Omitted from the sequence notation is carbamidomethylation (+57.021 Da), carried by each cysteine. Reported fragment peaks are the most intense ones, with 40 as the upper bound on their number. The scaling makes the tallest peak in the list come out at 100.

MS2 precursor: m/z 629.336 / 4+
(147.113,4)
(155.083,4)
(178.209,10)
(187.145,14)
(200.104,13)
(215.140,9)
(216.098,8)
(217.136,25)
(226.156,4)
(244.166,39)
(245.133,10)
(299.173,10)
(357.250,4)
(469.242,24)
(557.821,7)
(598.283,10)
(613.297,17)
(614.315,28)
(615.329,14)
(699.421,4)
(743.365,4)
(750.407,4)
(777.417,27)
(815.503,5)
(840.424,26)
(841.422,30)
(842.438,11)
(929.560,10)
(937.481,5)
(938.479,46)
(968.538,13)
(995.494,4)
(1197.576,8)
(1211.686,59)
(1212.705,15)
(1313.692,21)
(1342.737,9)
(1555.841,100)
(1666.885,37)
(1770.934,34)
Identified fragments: y1 +K at 147.113; y2 +P at 244.166; y3 +L at 357.250; y9(2+) at 557.821; y10 +P at 1211.686; y11 +M at 1342.737; y14 +GGV at 1555.841; y16 +SQ at 1770.934; b2 +ML at 245.133; y2-18 at 226.156; y15-17 at 1666.885; b6-18 at 613.297; a2 at 217.136; int(TI-28) at 187.145; int(TI) at 215.140; int(SQ) at 216.098
Possible sequences:
#1 MLEGVTISQGGVMPHIEHQLLPK [good, 90%]
Modified residues: none | Bonds covered: 9 of 22 | Protein: Histone H2A (LOC113495349, A0A7E5VNH9) | Organism: Trichoplusia ni | Order taken from the database: M1-L2, E3-I7, S8-Q9, G10-V12, H15-L20

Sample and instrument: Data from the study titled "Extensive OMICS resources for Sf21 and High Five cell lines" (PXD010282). Organisms in this study: Spodoptera frugiperda and Trichoplusia ni. Conditions of this sample: strain: High Five; material: cells; extract: tryptic peptides, high pH reversed-phase prefractionated; method: MaxQuant Andromeda peak list, HCD FTMS. Proteins were digested with trypsin. These are deconvoluted peaks, so an ion of higher charge, the precursor included, can appear at its 1+ m/z.